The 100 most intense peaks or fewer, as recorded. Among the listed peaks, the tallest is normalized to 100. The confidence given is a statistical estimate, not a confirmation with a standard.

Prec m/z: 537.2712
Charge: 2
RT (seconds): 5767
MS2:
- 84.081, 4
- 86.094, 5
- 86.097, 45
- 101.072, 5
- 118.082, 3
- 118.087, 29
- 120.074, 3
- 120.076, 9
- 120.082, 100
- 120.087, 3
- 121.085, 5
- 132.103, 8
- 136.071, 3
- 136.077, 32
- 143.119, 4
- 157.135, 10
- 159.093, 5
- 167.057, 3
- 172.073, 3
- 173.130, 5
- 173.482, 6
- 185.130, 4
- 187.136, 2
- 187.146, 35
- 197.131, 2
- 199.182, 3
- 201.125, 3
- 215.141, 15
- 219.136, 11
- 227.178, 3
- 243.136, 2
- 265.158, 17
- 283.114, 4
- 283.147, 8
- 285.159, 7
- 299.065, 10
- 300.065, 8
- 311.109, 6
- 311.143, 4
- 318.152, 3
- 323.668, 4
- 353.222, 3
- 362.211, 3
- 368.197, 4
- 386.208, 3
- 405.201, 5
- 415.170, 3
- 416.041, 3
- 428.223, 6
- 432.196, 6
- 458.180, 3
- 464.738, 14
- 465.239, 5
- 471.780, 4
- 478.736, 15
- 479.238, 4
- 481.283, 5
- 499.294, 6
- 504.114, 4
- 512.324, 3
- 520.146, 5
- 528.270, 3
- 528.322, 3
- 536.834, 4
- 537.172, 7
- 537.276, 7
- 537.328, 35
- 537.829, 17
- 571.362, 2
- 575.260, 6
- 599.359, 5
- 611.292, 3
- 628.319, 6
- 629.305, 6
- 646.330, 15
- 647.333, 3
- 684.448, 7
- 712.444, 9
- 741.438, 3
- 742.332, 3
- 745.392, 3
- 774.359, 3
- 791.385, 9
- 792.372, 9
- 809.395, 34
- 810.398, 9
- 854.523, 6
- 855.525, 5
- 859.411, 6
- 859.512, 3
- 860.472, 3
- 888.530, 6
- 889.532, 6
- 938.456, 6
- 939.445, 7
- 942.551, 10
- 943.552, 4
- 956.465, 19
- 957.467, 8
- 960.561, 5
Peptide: TLNGLM(ox)YFV [0.99]
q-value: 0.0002 | Protein match: Kelch-like protein 21 (KLHL21, Q9UJP4) | Residues: 467-475 | Protein's organism: Homo sapiens | Residues whose order the peaks leave open: T1-L2, N3-G4
Ions assigned: 118.087 -> y1 | 265.158 -> y2 | 428.223 -> y3 | 575.260 -> y4 | 859.411 -> y7 | 215.141 -> b2 | 386.208 -> b4 | 499.294 -> b5 | 646.330 -> b6 | 809.395 -> b7 | 956.465 -> b8 | 197.131 -> b2-H2O | 368.197 -> b4-H2O | 481.283 -> b5-H2O | 628.319 -> b6-H2O | 629.305 -> b6-NH3 | 745.392 -> b7-CH4SO | 791.385 -> b7-H2O | 792.372 -> b7-NH3 | 938.456 -> b8-H2O | 939.445 -> b8-NH3 | 187.146 -> a2 | 528.270 -> parent-H2O++ | 537.276 -> parent++ | 172.073 -> int. NG | 283.114 -> int. M(ox)Y-CO | 283.147 -> int. YF-CO | 285.159 -> int. LNG | 311.109 -> int. M(ox)Y | 311.143 -> int. YF | 318.152 -> int. GLM(ox) | 432.196 -> int. NGLM(ox) | 458.180 -> int. M(ox)YF | 86.097 -> immonium L/I | 120.082 -> immonium F | 136.077 -> immonium Y | 121.085 -> immonium F M+1 | 647.333 -> b6 M+1 | 810.398 -> b7 M+1 | 957.467 -> b8 M+1

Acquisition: The sample comes from Homo sapiens. The peptides went into the measurement without being digested by a protease. The mass spectrometer used was Orbitrap Fusion, with HCD as the fragmentation method.